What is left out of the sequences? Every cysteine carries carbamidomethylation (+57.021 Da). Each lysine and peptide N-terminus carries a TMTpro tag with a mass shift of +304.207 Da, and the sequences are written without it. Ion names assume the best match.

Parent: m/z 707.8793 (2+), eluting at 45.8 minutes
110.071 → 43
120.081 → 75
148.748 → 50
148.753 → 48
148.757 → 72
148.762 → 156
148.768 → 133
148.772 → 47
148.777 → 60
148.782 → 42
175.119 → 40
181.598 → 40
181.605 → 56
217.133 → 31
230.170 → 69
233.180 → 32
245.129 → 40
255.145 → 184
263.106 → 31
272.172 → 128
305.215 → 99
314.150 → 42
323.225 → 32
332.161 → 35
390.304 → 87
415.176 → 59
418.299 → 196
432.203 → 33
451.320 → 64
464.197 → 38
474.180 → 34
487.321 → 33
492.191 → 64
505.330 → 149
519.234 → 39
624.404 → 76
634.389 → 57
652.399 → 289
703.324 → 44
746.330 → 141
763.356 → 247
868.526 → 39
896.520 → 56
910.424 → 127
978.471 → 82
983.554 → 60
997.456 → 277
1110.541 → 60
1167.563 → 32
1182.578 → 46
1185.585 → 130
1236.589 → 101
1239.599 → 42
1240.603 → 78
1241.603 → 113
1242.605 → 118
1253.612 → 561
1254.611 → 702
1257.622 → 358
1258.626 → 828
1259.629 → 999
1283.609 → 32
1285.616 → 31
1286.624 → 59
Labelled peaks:
* 175.119 = y1 +R
* 272.172 = y2 +P
* 432.203 = y3 +C
* 519.234 = y4 +S
* 763.356 = y6 +PF
* 910.424 = y7 +F
* 997.456 = y8 +S
* 418.299 = b1 +L
* 505.330 = b2 +S
* 652.399 = b3 +F
* 896.520 = b5 +PF
* 983.554 = b6 +S
* 255.145 = y2-NH3
* 415.176 = y3-NH3
* 746.330 = y6-NH3
* 487.321 = b2-H2O
* 634.389 = b3-H2O
* 390.304 = a1
* 624.404 = a3
* 868.526 = a5
* 314.150 = internal SFP-H2O
* 332.161 = internal SFP
* 492.191 = internal PFSC
* 120.081 = immonium F
* 305.215 = cleaved tag
Likeliest peptide: LSFPFSCPR - 0.99
Mods: only the fixed ones
Elemental formula: C59[13C]7H100N14[15N]2O16S
Calculated monoisotopic mass: 1413.7399 Da
Error: +2.9 ppm
Intensity explained: 32%
Backbone bonds with an ion: 7 of 8
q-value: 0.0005

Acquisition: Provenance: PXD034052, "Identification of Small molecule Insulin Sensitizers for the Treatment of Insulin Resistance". Sample origin: Mus musculus. The sample: multiplex: pooled TMTpro-16plex channels of mixed experimental conditions. The digesting enzyme was trypsin. Precursors were fragmented using HCD; instrument: Orbitrap Eclipse.